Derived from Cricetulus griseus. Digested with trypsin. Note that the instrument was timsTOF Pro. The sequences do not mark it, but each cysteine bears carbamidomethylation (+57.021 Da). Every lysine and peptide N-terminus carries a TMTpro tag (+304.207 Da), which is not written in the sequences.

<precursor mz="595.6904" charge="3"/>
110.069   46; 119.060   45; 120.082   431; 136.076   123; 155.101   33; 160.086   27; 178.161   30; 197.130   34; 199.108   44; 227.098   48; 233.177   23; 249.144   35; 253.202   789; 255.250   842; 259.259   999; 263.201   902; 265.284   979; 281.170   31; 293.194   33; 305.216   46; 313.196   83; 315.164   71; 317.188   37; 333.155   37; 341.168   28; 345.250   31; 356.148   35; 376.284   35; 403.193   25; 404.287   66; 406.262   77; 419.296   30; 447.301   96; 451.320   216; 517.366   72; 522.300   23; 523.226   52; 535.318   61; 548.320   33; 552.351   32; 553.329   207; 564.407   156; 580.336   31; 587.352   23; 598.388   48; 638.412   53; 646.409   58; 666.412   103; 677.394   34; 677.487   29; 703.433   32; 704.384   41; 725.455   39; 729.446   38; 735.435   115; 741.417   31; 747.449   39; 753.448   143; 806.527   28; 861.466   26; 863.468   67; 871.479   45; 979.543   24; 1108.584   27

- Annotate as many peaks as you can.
  451.320 y_1; 564.407 y_2; 677.487 y_3; 806.527 y_4; 406.262 b_1; 553.329 b_2; 666.412 b_3; 753.448 b_4; 979.543 b_6; 1108.584 b_7; 535.318 b_2-H2O; 735.435 b_4-H2O; 638.412 a_3; 725.455 a_4; 356.148 int. PEE; 120.082 immonium F; 305.216 whole tag

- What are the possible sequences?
  TFISPEELIK (near certain, 99%)